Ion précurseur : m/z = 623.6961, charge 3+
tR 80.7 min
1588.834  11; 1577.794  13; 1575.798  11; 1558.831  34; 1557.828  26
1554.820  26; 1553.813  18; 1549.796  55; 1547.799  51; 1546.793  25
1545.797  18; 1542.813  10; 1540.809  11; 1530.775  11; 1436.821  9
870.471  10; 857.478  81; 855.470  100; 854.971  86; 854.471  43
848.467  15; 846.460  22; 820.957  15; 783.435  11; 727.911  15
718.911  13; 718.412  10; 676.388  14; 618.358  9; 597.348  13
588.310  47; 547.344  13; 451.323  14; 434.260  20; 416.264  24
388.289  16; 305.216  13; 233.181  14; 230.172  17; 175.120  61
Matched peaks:
- 175.120: y(1)
- 416.264: y(3)
- 434.260: b(1)
- 676.388: b(3)
- 718.911: y(9)++ isotope
- 305.216: intact tag
- 547.344: b(2)
- 597.348: y(7)++
- 718.412: y(9)++
Best match: [+304.2071]-ELESEK[+304.2071]EQLR
Certainty: high
Alternatives: none found
Modified residues: a TMTpro tag on the N-terminus and a TMTpro tag on K6 | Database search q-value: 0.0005 | Protein: Girdin (Ccdc88a, Q5SNZ0) | Organism: Mus musculus

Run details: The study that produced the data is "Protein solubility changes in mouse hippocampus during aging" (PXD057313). Derived from Mus musculus. Sample conditions: run type: fraction series; material: hippocampus; fraction: 27. The sample was digested using trypsin. The instrument in this experiment was Orbitrap Exploris 480; ions were fragmented by HCD.